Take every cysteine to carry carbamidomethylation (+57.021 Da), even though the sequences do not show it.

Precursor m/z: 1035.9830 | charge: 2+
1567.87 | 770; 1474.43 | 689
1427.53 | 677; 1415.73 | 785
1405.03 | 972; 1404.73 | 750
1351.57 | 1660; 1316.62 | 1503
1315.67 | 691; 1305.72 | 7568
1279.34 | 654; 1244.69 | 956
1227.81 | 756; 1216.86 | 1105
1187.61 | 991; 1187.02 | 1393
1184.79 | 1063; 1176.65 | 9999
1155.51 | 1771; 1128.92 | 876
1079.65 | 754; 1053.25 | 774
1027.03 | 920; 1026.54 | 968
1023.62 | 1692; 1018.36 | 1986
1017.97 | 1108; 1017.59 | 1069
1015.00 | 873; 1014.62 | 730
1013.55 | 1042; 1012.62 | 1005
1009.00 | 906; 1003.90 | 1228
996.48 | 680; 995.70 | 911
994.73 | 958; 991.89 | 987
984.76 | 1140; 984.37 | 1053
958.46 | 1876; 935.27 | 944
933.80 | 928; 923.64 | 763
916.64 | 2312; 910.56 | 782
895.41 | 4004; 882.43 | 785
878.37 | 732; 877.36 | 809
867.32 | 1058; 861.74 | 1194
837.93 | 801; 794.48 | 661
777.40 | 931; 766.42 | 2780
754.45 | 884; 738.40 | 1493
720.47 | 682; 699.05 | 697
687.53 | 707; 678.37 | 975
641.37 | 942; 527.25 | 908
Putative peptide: DDICYVEPYPVSSTLANK [90%]
PTMs: only the fixed ones | Theoretical neutral mass: 2069.9616 Da | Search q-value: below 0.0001 | Source protein: Acetyl-CoA carboxylase (AB1Y20_014521, A0AB34IBJ9) | Residues: 1446-1463 | Organism: Prymnesium parvum | Measured neutral mass: 2069.951 Da
Fragment annotation: [(1176.65, "y11+"), (1305.72, "y12+"), (895.41, "b7+"), (766.42, "b6+"), (916.64, "y9+"), (1155.51, "b9+"), (1351.57, "b11+"), (738.40, "a6+"), (867.32, "a7+"), (1027.03, "p-H2O++"), (877.36, "b7-H2O+"), (1567.87, "y14+"), (1079.65, "y10+"), (1404.73, "y13+"), (720.47, "y7+")]

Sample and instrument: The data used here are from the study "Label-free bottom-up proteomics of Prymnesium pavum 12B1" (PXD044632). Organism(s): Prymnesium parvum. Conditions of this sample: strain: 12B1; material: lyophilized cell pellet; extract: tryptic peptides (urea/SDS lysate). Protein digestion was performed with trypsin. The measurements used Orbitrap Fusion as the mass spectrometer and CID for fragmentation. Fragments were measured at unit resolution, so match them within 0.5 m/z.